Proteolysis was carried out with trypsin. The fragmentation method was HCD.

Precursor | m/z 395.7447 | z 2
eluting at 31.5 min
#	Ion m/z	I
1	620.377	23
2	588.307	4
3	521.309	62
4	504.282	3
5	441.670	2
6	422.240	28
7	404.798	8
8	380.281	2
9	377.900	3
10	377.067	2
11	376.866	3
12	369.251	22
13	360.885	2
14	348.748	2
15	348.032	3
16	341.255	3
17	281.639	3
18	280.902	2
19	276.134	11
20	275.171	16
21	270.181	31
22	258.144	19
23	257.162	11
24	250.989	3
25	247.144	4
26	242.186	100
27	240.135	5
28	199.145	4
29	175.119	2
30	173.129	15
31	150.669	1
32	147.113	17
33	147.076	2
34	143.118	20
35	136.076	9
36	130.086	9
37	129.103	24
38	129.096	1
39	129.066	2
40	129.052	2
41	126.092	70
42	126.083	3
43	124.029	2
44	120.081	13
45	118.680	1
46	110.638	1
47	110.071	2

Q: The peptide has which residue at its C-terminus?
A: It is lysine (K).

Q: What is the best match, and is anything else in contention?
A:
#1 (+42.01)-KVVFQK | 0.98

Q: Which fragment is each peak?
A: {"120.081": "Imm-F", "129.103": "y1-H2O", "130.086": "y1-NH3", "143.118": "a1", "147.113": "y1", "199.145": "VV internal", "242.186": "a2", "247.144": "VF internal", "257.162": "y2-H2O", "258.144": "y2-NH3", "270.181": "b2", "275.171": "y2", "276.134": "FQ internal", "341.255": "a3", "369.251": "b3", "422.240": "y3", "504.282": "y4-NH3", "521.309": "y4", "620.377": "y5"}

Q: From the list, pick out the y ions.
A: y1, y2, y3, y4 and y5.